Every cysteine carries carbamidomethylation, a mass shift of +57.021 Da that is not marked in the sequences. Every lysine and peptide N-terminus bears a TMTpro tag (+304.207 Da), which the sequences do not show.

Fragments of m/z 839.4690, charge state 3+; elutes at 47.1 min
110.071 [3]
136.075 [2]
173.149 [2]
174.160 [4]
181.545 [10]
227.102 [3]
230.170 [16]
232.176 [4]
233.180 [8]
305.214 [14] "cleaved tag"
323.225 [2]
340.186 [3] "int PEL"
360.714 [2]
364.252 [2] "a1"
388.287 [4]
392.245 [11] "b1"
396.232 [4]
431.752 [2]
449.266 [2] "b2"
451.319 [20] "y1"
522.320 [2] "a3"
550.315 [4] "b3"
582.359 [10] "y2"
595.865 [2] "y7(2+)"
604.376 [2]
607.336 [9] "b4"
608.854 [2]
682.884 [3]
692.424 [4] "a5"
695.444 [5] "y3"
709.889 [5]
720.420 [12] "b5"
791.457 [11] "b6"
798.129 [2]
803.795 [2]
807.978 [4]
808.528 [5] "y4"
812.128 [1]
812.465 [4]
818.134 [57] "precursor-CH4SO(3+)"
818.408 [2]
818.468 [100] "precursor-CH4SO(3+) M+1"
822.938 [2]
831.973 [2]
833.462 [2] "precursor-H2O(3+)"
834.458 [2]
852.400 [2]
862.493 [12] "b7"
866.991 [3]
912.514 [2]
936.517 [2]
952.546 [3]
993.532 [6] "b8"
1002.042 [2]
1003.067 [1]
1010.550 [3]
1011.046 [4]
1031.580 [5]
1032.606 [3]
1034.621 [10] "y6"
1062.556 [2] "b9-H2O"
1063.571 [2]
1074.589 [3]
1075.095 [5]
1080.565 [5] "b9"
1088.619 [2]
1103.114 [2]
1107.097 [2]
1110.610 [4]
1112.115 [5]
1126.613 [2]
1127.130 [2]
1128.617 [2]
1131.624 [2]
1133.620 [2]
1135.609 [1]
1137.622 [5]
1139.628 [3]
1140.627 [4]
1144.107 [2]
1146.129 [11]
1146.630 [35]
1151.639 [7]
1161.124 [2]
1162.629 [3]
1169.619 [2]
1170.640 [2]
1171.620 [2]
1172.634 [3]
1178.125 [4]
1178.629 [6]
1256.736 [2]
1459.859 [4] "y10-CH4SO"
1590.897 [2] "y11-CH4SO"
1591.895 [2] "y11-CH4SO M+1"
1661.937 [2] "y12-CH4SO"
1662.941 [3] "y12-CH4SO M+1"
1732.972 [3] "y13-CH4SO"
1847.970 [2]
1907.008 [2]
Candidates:
#1 SGTGIAAMSVM(+15.99)RPELIMK	0.99
Explained intensity: 56%
Backbone bonds with an ion: 15 of 17
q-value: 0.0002
From protein: V-type proton ATPase 16 kDa proteolipid subunit c (Atp6v0c, P63082)
Taxon: Mus musculus
Observed mass: 2515.385 Da
Order not shown by the fragments: V10-M11, P13-E14

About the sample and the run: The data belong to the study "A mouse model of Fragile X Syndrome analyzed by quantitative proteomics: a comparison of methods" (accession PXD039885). The sample comes from Mus musculus. Sample details: material: cerebellum; tmt mix: wild type and Fmr1 knockout. Enzyme: trypsin. The fragmentation method was HCD, and the measurements were made on Orbitrap Eclipse.